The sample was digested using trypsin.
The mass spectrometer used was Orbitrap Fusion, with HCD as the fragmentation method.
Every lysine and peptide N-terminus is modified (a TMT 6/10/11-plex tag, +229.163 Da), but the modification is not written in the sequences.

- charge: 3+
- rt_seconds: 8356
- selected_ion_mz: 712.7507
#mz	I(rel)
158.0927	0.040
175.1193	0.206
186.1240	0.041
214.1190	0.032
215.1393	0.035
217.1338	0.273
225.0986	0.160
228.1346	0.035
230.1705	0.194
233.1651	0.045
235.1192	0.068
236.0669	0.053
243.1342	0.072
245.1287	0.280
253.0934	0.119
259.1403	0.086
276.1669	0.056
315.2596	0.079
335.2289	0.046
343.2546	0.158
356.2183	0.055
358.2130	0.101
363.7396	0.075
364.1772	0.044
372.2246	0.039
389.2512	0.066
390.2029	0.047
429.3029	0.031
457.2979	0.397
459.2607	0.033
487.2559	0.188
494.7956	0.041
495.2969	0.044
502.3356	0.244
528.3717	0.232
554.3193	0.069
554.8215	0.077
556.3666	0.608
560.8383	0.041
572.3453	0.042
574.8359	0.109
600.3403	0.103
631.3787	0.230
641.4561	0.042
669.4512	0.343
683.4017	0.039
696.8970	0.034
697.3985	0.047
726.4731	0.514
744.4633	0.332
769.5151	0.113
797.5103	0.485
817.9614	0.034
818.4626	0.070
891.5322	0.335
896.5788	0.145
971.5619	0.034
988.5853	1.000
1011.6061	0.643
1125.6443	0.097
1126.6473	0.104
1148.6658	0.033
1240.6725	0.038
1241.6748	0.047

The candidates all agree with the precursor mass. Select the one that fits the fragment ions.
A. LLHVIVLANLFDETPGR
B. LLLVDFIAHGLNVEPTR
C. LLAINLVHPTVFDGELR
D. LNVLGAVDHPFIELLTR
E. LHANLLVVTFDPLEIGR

D. A count of matched b and y ions gives 2 for A, 3 for B, 2 for C, 23 for D and 2 for E.

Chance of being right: 99%
Fragment annotation: 175.12: y_1 | 276.17: y_2 | 389.25: y_3 | 502.34: y_4 | 631.38: y_5 | 744.46: y_6 | 891.53: y_7 | 988.59: y_8 | 494.80: y_8^2+ | 1125.64: y_9 | 1240.67: y_10 | 343.25: b_1 | 457.30: b_2 | 556.37: b_3 | 669.45: b_4 | 726.47: b_5 | 797.51: b_6 | 896.58: b_7 | 1011.61: b_8 | 1148.67: b_9 | 574.84: b_9^2+ | 696.90: b_11^2+ | 817.96: b_13^2+ | 158.09: y_1-NH3 | 259.14: y_2-NH3 | 372.22: y_3-NH3 | 186.12: y_3-H2O^2+ | 971.56: y_8-NH3 | 554.32: y_9-H2O^2+ | 315.26: a_1 | 429.30: a_2 | 528.37: a_3 | 641.46: a_4 | 769.52: a_6 | 214.12: int(NV) | 215.14: int(LT) | 217.13: int(PF-CO) | 225.10: int(DH-CO) | 228.13: int(GAV) | 235.12: int(HP) | 243.13: int(IE) | 245.13: int(PF) | 253.09: int(DH) | 356.22: int(IEL) | 358.21: int(PFI) | 390.20: int(FIE) | 487.26: int(PFIE) | 600.34: int(PFIEL) | 230.17: whole tag | 495.30: y_8^2+ isotope | 554.82: y_9-H2O^2+ isotope | 697.40: b_11^2+ isotope | 1126.65: y_9 isotope | 1241.67: y_10 isotope